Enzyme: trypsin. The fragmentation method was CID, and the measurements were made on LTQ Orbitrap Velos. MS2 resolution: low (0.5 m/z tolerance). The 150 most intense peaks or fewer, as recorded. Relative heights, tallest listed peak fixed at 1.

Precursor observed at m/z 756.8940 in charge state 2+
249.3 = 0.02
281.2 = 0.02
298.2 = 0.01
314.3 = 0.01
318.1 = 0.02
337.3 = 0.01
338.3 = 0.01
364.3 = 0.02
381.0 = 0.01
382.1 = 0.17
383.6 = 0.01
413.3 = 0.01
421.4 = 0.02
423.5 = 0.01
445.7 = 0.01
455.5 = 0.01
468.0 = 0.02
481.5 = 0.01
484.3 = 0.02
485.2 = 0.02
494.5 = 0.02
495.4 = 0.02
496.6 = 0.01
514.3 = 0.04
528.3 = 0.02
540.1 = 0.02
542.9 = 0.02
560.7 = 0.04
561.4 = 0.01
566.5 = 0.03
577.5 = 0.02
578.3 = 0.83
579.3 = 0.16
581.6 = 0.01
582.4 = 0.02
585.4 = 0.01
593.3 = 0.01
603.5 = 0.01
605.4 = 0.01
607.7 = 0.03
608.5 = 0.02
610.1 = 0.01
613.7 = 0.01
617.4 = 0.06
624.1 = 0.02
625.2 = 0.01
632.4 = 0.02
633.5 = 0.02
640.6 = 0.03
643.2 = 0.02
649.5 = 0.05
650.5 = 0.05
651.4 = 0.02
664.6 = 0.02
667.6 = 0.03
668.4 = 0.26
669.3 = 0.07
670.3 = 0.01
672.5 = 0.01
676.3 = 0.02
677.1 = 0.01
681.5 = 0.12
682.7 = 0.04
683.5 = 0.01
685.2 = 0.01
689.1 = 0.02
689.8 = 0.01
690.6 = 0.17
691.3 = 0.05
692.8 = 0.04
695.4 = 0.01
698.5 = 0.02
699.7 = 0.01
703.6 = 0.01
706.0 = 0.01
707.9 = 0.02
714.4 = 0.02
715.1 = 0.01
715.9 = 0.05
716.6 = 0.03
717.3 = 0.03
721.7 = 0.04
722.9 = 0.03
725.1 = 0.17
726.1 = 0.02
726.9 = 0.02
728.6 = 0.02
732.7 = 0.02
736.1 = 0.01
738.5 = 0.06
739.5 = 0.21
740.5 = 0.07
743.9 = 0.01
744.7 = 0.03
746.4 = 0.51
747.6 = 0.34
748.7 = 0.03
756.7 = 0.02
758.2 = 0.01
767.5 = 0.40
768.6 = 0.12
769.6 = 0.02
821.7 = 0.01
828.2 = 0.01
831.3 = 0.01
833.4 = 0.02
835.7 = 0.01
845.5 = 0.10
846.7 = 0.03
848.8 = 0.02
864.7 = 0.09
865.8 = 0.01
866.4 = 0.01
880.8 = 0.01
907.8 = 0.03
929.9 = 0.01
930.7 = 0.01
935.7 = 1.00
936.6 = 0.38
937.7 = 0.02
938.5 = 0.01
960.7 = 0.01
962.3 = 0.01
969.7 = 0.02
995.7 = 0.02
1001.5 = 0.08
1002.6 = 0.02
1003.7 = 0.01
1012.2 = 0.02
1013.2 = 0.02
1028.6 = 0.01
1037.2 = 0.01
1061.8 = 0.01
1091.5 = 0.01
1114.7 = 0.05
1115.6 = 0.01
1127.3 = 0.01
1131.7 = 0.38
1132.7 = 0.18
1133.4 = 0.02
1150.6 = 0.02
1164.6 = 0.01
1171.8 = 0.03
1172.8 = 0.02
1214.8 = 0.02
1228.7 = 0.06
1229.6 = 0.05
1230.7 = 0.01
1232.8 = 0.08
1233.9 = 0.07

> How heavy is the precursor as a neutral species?
A neutral mass of 1511.773 Da follows from (m/z − 1.00728) × 2.

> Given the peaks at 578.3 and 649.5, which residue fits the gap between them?
Difference 71.2, in line with alanine (A) (residue mass 71.0).

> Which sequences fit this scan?
AGGVGGLRVPAPVTM[+15.9949]D, 99%

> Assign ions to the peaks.
281.2 y2 | 382.1 y3 | 578.3 y5 | 579.3 y5 13C | 649.5 y6 | 664.6 y13 2+ | 668.4 b8 | 669.3 b8 13C | 681.5 b15-H2O 2+ | 690.6 b15 2+ | 739.5 a9 | 746.4 y7 | 747.6 p-H2O 2+ | 767.5 b9 | 768.6 b9 13C | 845.5 y8 | 864.7 b10 | 865.8 b10 13C | 935.7 b11 | 936.6 b11 13C | 1001.5 y9 | 1002.6 y9 13C | 1131.7 b13 | 1132.7 b13 13C | 1214.8 b14-H2O | 1228.7 y12 | 1229.6 y12 13C | 1232.8 b14 | 1233.9 b14 13C

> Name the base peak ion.
mz=935.7; ion=b11; description=the first 11 residues (AGGVGGLRVPA), charge 1+

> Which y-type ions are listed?
y2, y3, y5, y6, y7, y8, y9, y12 and y13.

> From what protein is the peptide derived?
Nucleoplasmin-3 (NPM3, O75607), residues 20 to 35.

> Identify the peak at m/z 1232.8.
m/z 1232.8 represents b14, namely the first 14 residues (AGGVGGLRVPAPVT), charge 1+.